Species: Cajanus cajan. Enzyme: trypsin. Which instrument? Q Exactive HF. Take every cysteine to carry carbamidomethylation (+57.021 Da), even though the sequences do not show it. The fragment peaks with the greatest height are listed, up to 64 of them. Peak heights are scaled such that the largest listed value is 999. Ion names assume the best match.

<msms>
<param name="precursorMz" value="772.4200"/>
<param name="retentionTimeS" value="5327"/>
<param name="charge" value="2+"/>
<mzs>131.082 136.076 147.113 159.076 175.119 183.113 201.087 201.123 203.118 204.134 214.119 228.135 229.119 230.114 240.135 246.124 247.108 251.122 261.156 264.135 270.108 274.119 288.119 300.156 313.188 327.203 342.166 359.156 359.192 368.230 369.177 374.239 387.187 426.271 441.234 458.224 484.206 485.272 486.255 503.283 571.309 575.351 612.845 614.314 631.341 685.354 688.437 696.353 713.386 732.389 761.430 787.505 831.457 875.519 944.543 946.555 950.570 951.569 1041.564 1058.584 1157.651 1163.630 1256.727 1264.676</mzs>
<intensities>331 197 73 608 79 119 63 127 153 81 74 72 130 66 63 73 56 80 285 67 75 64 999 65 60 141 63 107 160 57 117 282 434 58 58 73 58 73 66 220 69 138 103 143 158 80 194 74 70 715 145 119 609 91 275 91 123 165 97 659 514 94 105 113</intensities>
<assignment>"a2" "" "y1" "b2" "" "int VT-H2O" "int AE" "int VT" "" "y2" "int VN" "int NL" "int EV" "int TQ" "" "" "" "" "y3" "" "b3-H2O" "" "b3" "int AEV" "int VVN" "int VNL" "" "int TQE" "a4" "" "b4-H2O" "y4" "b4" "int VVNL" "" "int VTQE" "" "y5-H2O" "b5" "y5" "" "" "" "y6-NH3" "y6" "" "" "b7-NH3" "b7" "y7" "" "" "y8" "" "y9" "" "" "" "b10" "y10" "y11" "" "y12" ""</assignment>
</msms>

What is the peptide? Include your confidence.
SAEVVNLVTQELGGK
Probability: 0.99

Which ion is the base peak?
That's b3 at m/z 288.119, in other words the first 3 residues (SAE), charge 1+.

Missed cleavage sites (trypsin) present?
There are none.

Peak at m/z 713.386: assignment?
The signal at m/z 713.386 is annotated b7: the first 7 residues (SAEVVNL), charge 1+.